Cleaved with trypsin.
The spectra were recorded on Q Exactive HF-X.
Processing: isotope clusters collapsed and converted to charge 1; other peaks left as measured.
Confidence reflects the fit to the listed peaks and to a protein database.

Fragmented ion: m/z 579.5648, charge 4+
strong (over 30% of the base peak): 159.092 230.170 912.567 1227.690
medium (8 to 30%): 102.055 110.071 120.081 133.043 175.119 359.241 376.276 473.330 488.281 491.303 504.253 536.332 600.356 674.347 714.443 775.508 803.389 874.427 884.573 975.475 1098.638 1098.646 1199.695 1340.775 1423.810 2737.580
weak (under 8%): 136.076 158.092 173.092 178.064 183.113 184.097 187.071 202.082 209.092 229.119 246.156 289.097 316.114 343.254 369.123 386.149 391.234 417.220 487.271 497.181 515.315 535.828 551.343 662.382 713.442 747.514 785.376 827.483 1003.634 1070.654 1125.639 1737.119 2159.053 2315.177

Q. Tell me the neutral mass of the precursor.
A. Using (m/z − 1.00728) × 4, the mass is 2314.230 Da.

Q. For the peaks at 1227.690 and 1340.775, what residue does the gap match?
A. The gap amounts to 113.085; the matching residue is leucine or isoleucine (L/I) at residue mass 113.084.

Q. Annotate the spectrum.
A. b4 912.567, b6 1227.690, immonium W 159.092, intact tag 230.170, a4 884.573, y6 674.347, y1 175.119, b8-H2O 1423.810, immonium H 110.071, b3 775.508, y4 488.281, b7 1340.775, y7 803.389, b5 1098.646, y8 874.427, y9 975.475, immonium E 102.055, a6 1199.695, y3 359.241, a5 1070.654, y2 246.156, y7-H2O 785.376, int(EG) 187.071, a3 747.514, b7-NH3++ 662.382, int(EGE) 316.114, y1-NH3 158.092, int(TA) 173.092

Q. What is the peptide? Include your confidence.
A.
* (+229.16)-STK(+229.16)HWELTAEGEEIAR 99%

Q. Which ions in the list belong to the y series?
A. y1, y2, y3, y4, y6, y7, y8 and y9.

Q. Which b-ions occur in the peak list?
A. b3, b4, b5, b6 and b7.

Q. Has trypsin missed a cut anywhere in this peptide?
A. 1 in total, after K3.